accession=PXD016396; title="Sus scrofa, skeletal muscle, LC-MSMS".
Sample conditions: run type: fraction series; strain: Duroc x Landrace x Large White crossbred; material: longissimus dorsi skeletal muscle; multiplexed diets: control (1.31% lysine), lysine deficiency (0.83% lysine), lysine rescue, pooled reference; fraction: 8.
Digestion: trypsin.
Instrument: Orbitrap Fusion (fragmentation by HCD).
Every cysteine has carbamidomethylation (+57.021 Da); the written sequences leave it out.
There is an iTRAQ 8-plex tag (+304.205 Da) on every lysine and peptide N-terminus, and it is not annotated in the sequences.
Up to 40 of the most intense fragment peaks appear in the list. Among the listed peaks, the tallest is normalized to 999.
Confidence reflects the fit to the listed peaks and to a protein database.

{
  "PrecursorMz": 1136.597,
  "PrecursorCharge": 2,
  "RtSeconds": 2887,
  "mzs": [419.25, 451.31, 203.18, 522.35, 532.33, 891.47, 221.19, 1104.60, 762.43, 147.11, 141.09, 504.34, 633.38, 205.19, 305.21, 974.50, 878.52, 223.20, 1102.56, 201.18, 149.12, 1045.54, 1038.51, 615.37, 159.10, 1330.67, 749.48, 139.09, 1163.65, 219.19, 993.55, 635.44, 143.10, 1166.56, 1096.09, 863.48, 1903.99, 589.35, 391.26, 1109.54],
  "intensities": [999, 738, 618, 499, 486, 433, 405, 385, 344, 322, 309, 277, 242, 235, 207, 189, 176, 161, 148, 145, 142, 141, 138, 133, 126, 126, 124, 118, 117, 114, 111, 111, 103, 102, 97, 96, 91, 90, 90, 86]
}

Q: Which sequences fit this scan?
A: NLTEEM[+15.9949]AGLDENIAK
Certainty: confident, 99%

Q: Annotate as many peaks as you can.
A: 391.26: a1+, 419.25: b1+, 451.31: y1+, 504.34: a2+, 522.35: y2+, 532.33: b2+, 615.37: b3-H2O+, 633.38: b3+, 635.44: y3+, 749.48: y4+, 762.43: b4+, 863.48: a5+, 878.52: y5+, 891.47: b5+, 974.50: b6-CH4SO+, 993.55: y6+, 1038.51: b6+, 1045.54: b7-CH4SO+, 1102.56: b8-CH4SO+, 1104.60: p-CH4SO++, 1109.54: b7+, 1163.65: y8+, 1166.56: b8+, 1330.67: b10-CH4SO+

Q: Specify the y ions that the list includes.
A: y1, y2, y3, y4, y5, y6 and y8.

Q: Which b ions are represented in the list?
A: b1, b2, b3, b4, b5, b6, b7 and b8.

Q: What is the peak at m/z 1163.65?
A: What appears at m/z 1163.65 is y8+, namely the last 8 residues (GLDENIAK), charge 1+.

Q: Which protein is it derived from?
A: Myosin-4 (MYH4, Q9TV62), residues 979 to 993; it is shared, with other genes numbering 1.